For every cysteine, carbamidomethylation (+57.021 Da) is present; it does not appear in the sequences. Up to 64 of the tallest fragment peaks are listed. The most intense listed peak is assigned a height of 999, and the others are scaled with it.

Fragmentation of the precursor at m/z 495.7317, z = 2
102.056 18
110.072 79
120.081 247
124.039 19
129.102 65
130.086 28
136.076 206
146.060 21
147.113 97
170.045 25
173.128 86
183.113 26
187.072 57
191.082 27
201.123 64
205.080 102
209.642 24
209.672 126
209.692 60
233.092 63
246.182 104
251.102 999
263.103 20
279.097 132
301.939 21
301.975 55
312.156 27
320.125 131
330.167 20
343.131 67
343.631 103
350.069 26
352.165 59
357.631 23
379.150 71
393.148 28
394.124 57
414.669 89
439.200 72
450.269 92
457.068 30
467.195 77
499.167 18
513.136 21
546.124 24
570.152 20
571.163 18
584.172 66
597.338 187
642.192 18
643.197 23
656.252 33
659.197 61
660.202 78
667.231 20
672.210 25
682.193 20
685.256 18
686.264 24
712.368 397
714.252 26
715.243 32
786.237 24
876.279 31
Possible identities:
* DYDFGFVK, probability 0.99
Modified residues: none
Chemical formula: C48H63N9O14
Mass error: -0.6 ppm
Share of listed intensity explained: 59%
Bond coverage: 5 of 7
Order not fixed by the main ion series: D1-Y2, G5-F6
Matched peaks: 251.102 -> a2, 712.368 -> y6, 120.081 -> immonium F, 136.076 -> immonium Y, 597.338 -> y5, 279.097 -> b2, 320.125 -> int(DFG), 246.182 -> y2, 147.113 -> y1, 450.269 -> y4, 467.195 -> int(DFGF), 129.102 -> y1-H2O, 352.165 -> int(FGF), 394.124 -> b3, 130.086 -> y1-NH3, 263.103 -> int(DF)

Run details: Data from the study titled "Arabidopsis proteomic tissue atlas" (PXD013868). The sample originates from Arabidopsis thaliana. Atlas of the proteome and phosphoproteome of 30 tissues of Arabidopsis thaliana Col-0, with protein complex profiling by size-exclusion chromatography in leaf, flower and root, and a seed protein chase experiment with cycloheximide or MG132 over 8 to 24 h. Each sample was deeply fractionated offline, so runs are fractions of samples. Sample details: strain: Columbia-0; genotype: wild type. The peptides come from proteins digested with trypsin. MS instrument: Q Exactive HF | fragmentation: HCD.